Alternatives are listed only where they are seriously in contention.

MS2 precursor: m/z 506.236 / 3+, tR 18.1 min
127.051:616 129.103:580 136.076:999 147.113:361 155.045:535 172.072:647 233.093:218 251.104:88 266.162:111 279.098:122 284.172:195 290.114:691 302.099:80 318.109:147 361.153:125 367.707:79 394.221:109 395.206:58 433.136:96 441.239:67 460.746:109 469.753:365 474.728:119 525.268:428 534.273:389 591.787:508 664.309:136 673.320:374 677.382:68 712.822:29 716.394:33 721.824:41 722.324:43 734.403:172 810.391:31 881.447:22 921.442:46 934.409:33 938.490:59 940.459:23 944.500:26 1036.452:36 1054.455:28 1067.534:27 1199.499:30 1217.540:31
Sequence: GNYDEGFGHKQHK - 0.99
Share of listed intensity explained: 75%
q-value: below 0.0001
Precursor neutral mass: 1515.686 Da
Residues the ladder does not order: G1-N2, H9-Q11
Peaks accounted for:
  147.113 y_1
  284.172 y_2
  677.382 y_5
  734.403 y_6
  367.707 y_6^2
  441.239 y_7^2
  938.490 y_8
  469.753 y_8^2
  1067.534 y_9
  534.273 y_9^2
  591.787 y_10^2
  673.320 y_11^2
  172.072 b_2
  129.103 y_1-18
  266.162 y_2-18
  394.221 y_3-18
  395.206 y_3-17
  525.268 y_9-18^2
  664.309 y_11-18^2
  721.824 y_12-17^2
  155.045 b_2-17
  318.109 b_3-17
  433.136 b_4-17
  251.104 YD-28 internal
  279.098 YD internal
  302.099 DEG internal
  136.076 imm(Y)
  722.324 y_12-17^2+i

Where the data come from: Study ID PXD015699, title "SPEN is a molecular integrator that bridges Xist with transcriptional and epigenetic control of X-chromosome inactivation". The sample originates from Mus musculus. Sample conditions: material: nuclear extract; extract: GFP-trap immunoprecipitate. Proteins were cut into peptides with trypsin. Instrument = Q Exactive HF-X; fragmentation = HCD.